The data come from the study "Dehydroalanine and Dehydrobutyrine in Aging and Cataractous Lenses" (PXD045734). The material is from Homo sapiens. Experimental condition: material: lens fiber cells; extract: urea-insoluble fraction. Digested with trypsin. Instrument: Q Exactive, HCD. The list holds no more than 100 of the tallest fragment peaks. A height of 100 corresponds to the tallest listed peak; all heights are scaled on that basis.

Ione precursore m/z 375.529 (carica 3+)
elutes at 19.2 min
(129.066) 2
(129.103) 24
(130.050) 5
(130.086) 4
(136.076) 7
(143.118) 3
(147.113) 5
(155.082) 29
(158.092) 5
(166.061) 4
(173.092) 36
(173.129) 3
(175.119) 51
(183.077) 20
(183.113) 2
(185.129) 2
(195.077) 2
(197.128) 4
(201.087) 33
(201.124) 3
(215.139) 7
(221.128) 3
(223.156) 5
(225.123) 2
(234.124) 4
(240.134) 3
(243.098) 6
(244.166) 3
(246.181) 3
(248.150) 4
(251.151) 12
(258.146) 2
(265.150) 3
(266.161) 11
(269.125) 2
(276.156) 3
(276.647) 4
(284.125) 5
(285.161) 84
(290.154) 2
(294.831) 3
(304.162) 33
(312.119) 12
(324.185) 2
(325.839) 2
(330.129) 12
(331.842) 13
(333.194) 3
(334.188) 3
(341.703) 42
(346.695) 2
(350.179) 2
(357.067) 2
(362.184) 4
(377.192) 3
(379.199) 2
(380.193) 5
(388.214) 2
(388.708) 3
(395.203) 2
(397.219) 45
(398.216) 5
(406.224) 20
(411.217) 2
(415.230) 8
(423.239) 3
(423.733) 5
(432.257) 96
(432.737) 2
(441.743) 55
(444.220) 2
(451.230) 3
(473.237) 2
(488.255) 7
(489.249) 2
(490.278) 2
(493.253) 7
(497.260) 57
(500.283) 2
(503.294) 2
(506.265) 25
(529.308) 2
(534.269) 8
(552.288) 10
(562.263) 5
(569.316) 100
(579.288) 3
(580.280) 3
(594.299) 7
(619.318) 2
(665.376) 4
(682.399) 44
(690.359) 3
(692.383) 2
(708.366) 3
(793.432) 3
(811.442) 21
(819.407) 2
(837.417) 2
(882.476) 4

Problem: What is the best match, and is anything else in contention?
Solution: (ac)-AEAELHKER, 0.99

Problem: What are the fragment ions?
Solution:
158.092: y1-NH3+
173.092: EA-CO internal
175.119: y1+
183.077: EA-H2O internal
201.087: EA internal
223.156: LH-CO internal
240.134: KE-H2O internal
243.098: b2+
251.151: LH internal
258.146: KE internal
266.161: HK internal
276.156: y4-H2O++
276.647: y4-NH3++
285.161: y4++
294.831: y7+++
304.162: y2+
312.119: EAE-H2O internal
330.129: EAE internal
333.194: y5-NH3++
341.703: y5++
362.184: ELH-H2O internal
377.192: HKE-H2O internal
380.193: ELH internal
395.203: HKE internal
397.219: y6-H2O++
406.224: y6++
415.230: y3-NH3+
432.257: y3+
432.737: y7-H2O++
441.743: y7++
451.230: AELH internal
497.260: y8-H2O++
506.265: y8++
552.288: y4-NH3+
569.316: y4+
665.376: y5-NH3+
682.399: y5+
793.432: y6-H2O+
811.442: y6+
882.476: y7+